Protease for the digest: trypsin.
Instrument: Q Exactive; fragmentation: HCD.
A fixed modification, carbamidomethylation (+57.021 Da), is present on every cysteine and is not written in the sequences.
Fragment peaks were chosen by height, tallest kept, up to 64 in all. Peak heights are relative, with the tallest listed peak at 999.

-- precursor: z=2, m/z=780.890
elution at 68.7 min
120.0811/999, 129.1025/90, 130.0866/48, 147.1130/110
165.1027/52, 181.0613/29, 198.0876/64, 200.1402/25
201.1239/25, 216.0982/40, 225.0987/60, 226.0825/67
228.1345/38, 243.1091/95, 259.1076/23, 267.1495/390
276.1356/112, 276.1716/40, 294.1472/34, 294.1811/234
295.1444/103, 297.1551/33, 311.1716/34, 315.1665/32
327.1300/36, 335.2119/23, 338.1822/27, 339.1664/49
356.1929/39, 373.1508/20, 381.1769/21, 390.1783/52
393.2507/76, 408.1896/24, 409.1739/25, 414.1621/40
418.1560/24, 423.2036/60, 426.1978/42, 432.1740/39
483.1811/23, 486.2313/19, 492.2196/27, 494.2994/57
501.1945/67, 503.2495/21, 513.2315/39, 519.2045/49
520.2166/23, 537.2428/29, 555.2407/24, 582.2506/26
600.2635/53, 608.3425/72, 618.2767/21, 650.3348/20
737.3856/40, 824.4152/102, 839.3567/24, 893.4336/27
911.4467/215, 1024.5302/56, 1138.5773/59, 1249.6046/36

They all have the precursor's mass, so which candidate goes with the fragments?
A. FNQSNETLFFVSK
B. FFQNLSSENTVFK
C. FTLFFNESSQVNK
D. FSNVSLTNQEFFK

B, namely FFQNLSSENTVFK. Matched b and y fragment ions: 3 for A, 14 for B, 1 for C and 2 for D.

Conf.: near certain
Fragment matches: 120.08 -> imm F, 129.10 -> y1-H2O, 130.09 -> y1-NH3, 147.11 -> y1, 198.09 -> int NT-H2O, 200.14 -> int NL-CO, 201.12 -> int LS, 216.10 -> int NT, 228.13 -> int NL, 243.11 -> int QN, 267.15 -> a2, 276.14 -> int FQ, 276.17 -> y2-H2O, 294.18 -> y2, 295.14 -> b2, 297.16 -> int NLS-H2O, 315.17 -> int NLS, 356.19 -> int QNL, 390.18 -> int FQN, 393.25 -> y3, 418.16 -> int SSEN, 423.20 -> b3, 432.17 -> int SENT, 494.30 -> y4, 520.22 -> b4-NH3, 537.24 -> b4, 608.34 -> y5, 650.33 -> b5, 737.39 -> y6, 824.42 -> y7, 893.43 -> y8-H2O, 911.45 -> y8, 1024.53 -> y9, 1138.58 -> y10